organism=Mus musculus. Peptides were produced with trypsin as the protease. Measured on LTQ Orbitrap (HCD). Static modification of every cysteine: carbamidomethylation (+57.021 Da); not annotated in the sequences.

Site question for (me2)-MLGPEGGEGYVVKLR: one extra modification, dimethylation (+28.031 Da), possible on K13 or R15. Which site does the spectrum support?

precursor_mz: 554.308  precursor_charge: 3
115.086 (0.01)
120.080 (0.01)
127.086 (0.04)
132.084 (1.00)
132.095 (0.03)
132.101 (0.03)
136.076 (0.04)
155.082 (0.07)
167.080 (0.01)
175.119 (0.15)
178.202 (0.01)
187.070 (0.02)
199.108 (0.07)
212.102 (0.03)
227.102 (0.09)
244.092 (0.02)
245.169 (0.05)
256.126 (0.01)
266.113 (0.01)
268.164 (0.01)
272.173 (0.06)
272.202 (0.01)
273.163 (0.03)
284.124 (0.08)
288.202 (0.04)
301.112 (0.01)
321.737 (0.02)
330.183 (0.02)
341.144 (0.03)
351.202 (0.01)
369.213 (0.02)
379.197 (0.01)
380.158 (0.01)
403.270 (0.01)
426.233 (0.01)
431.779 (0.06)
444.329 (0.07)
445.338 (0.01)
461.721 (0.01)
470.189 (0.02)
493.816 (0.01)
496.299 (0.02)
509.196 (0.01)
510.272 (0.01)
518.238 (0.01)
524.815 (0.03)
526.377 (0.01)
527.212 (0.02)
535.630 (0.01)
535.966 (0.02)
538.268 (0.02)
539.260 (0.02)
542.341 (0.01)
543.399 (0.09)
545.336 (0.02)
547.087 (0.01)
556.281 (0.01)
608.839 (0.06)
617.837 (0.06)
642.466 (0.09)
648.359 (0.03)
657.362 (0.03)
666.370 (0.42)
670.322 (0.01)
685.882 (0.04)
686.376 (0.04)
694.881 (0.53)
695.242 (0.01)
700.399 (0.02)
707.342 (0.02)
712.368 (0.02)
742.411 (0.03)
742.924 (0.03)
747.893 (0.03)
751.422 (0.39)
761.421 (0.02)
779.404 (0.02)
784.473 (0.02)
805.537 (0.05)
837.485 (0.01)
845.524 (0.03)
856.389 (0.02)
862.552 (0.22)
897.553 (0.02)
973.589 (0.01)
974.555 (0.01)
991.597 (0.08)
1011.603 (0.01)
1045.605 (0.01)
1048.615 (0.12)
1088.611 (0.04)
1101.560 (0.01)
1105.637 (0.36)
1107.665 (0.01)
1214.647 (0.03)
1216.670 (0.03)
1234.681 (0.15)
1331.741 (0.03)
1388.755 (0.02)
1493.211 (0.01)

Agreement with y(1) at 175.119 and y(2) at 288.202 is found for K13 but not for R15. K13 carries the modification: (me2)-MLGPEGGEGYVVK(me2)LR.

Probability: 90%
Peak annotations: 127.086: GP-CO internal; 132.084: a(1); 136.076: Y immonium; 155.082: GP internal; 175.119: y(1); 187.070: EG internal; 199.108: PE-CO internal; 227.102: PE internal; 244.092: EGG internal; 245.169: a(2); 266.113: GPE-H2O internal; 268.164: LGP internal; 272.202: y(4) 2+; 273.163: b(2); 284.124: GPE internal; 288.202: y(2); 301.112: GGEG internal; 321.737: y(5) 2+; 330.183: b(3); 341.144: GPEG internal; 403.270: y(6) 2+; 431.779: y(7) 2+; 444.329: y(3); 470.189: PEGGE internal; 496.299: y(8) 2+; 524.815: y(9) 2+; 526.377: y(4)-NH3; 527.212: PEGGEG internal; 538.268: b(5)-H2O; 543.399: y(4); 556.281: b(5); 608.839: y(11)-H2O 2+; 617.837: y(11) 2+; 642.466: y(5); 657.362: y(12)-H2O 2+; 666.370: y(12) 2+; 670.322: b(7); 685.882: y(13)-H2O 2+; 694.881: y(13) 2+; 742.411: y(14)-H2O 2+; 751.422: y(14) 2+; 805.537: y(6); 845.524: y(7)-NH3; 856.389: b(9); 862.552: y(7); 973.589: y(8)-H2O; 991.597: y(8); 1048.615: y(9); 1088.611: y(10)-NH3; 1105.637: y(10); 1216.670: y(11)-H2O; 1234.681: y(11); 1331.741: y(12); 1388.755: y(13)